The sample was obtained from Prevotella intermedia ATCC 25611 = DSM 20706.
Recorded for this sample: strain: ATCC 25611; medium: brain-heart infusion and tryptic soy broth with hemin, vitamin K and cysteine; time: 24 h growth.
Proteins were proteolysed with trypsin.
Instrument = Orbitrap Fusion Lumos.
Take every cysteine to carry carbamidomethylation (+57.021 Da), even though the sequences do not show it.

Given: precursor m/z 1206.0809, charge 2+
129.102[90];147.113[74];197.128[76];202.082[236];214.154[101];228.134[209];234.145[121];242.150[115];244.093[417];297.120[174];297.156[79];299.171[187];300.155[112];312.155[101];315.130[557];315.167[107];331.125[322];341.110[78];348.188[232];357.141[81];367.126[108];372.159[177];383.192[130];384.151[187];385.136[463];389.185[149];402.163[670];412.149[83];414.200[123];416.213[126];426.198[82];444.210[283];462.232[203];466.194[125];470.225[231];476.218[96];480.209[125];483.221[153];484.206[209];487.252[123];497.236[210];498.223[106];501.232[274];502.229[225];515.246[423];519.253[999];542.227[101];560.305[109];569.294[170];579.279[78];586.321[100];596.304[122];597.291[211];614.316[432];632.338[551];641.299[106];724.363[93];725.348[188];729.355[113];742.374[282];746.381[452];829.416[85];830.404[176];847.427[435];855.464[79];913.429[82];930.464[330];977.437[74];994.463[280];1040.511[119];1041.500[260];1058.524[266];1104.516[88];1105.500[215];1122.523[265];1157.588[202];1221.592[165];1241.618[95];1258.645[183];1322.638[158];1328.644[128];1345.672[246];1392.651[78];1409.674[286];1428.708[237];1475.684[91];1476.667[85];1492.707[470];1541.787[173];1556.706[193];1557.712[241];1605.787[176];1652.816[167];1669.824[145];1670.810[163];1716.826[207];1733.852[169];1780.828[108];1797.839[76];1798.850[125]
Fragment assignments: 519.253 -> y5 | 402.163 -> SNEA internal | 315.130 -> NEA internal | 632.338 -> y6 | 1492.707 -> y14-CH4SO | 746.381 -> y7 | 847.427 -> y8 | 614.316 -> b6 | 515.246 -> b5 | 244.093 -> NE internal | 930.464 -> y9-CH4SO | 331.125 -> SNE internal | 1409.674 -> y13 | 444.210 -> b4 | 742.374 -> b7 | 994.463 -> y9 | 1058.524 -> y10-CH4SO | 1122.523 -> y10 | 1345.672 -> y13-CH4SO | 1557.712 -> y14+i | 202.082 -> SN internal | 348.188 -> y3 | 502.229 -> y5-NH3 | 1105.500 -> y10-NH3 | 597.291 -> b6-NH3 | 497.236 -> b5-H2O | 228.134 -> VQ internal | 462.232 -> y4 | 1157.588 -> y11-CH4SO | 1556.706 -> y14 | 725.348 -> b7-NH3 | 299.171 -> AVQ internal | 1258.645 -> y12-CH4SO | 830.404 -> y8-NH3 | 1605.787 -> y15-CH4SO | 297.120 -> NEA-H2O internal | 1733.852 -> y16-CH4SO | 1221.592 -> y11 | 1322.638 -> y12 | 389.185 -> QIM(ox) internal | 416.213 -> a4 | 1798.850 -> y16+i | 487.252 -> a5 | 414.200 -> NEAV internal | 596.304 -> b6-H2O | 234.145 -> y2 | 242.150 -> QI internal | 729.355 -> y7-NH3 | 300.155 -> EAV internal | 1780.828 -> y16-NH3 | 315.167 -> b3 | 498.223 -> b5-NH3 | 214.154 -> QI-CO internal | 586.321 -> a6 | 476.218 -> QIM(ox)S internal | 724.363 -> b7-H2O | 129.102 -> y1-H2O | 1104.516 -> y10-H2O | 829.416 -> y8-H2O | 426.198 -> b4-H2O | 297.156 -> b3-H2O | 855.464 -> b8 | 1392.651 -> y13-NH3 | 1797.839 -> y16 | 977.437 -> y9-NH3 | 147.113 -> y1
Match: LSNEAVQIM(ox)STVQM(ox)TNLGNNSK (very strong)
Formula: C97H167N29O38S2; Calculated monoisotopic mass: 2410.1468 Da; Precursor error: +0.2 ppm; Cleavages seen: 19 of 21; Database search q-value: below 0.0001; Source protein: Transcription elongation factor GreA (greA, A0A0S3UJR8); Position in protein: 78-99; Measured neutral mass: 2410.147 Da; Residues whose order the peaks leave open: L1-N3